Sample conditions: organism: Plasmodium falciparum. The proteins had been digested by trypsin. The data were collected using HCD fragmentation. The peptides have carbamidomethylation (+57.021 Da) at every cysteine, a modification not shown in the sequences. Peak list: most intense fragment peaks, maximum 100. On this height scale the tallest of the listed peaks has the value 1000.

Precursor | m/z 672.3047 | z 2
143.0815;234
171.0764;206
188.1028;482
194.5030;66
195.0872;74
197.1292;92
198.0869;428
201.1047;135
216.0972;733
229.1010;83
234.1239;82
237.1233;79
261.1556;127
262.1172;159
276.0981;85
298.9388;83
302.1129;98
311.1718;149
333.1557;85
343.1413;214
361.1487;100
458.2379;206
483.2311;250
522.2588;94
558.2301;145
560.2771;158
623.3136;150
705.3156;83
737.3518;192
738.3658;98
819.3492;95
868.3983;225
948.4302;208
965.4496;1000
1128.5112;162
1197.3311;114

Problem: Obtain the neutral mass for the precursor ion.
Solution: 1342.595 Da, calculated as (m/z − 1.00728) × 2.

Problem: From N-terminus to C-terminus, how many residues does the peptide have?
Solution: 11 residues.

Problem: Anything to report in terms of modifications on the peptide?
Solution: No modification to report.

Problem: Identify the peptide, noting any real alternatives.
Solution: NTYPMNTNFNK (99%)

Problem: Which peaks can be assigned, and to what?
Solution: y2 (261.1556), y5 (623.3136), y6 (737.3518), y7 (868.3983), y8 (965.4496), y8^2 (483.2311), y9 (1128.5112), b2 (216.0972), y8-NH3 (948.4302), b2-H2O (198.0869), b3-H2O (361.1487), a2 (188.1028), int. PM-CO (201.1047), int. PM (229.1010), int. NF-CO (234.1239), int. NF (262.1172), int. PMN (343.1413), int. PMNTN (558.2301)

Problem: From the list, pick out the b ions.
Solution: b2.

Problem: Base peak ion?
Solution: The m/z 965.4496 peak is y8, meaning the last 8 residues (PMNTNFNK), charge 1+.